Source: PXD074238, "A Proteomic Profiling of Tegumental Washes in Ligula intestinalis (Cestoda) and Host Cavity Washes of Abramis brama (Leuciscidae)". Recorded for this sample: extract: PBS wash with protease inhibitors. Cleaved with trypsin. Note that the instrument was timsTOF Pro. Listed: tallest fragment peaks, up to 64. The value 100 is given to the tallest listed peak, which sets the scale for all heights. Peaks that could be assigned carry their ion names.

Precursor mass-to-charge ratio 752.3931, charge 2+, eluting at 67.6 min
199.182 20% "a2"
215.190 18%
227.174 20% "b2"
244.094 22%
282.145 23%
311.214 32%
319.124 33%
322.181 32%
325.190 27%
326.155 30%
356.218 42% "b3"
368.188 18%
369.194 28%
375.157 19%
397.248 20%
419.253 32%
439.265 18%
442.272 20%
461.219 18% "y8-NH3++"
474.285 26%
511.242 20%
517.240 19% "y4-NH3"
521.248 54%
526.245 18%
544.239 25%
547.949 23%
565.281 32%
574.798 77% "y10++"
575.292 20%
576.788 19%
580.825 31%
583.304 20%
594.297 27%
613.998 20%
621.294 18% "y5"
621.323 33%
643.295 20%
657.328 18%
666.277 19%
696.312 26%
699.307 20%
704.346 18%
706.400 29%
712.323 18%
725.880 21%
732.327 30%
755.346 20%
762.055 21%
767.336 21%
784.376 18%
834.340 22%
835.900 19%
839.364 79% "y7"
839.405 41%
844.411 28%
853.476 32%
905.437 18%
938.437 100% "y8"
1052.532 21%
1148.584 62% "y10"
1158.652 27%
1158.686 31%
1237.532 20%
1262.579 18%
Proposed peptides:
1. LLEPIVSMSDMLR	0.90
Modifications: none
Formula: C65H114N16O20S2
Calculated mass: 1502.7837 Da
Mass error: -8.0 ppm
Precursor neutral mass: 1502.772 Da
Order taken from the database: P4-I5, S7-M8, S9-R13